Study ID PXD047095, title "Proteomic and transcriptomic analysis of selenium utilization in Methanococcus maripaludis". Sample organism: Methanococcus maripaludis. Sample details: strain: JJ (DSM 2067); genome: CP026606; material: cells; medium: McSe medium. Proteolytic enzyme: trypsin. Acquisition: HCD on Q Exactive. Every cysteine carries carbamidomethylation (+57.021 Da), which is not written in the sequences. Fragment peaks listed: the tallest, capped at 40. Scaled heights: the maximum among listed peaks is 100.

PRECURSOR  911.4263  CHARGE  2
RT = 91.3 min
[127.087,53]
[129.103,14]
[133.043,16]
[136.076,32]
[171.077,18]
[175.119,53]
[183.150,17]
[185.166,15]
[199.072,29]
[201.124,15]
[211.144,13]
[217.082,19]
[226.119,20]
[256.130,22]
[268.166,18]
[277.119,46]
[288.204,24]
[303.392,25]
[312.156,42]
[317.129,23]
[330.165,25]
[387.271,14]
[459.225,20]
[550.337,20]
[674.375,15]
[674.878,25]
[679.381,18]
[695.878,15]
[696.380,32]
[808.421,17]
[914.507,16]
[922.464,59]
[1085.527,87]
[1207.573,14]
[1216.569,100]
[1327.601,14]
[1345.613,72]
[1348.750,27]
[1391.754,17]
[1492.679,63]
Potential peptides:
* ESIFEMYNEEYVLR [tentative, 50%]
* ESIFEMYNEEYVIR [tentative, 50%]
Fragment ions for the leading candidate:
175.119,y1
288.204,y2
387.271,y3
550.337,y4
679.381,y5
808.421,y6
922.464,y7
1085.527,y8
1216.569,y9
1345.613,y10
1492.679,y11
217.082,b2
330.165,b3
1327.601,y10-H2O
199.072,b2-H2O
312.156,b3-H2O
459.225,b4-H2O
201.124,int. SI
277.119,int. FE
136.076,Y immonium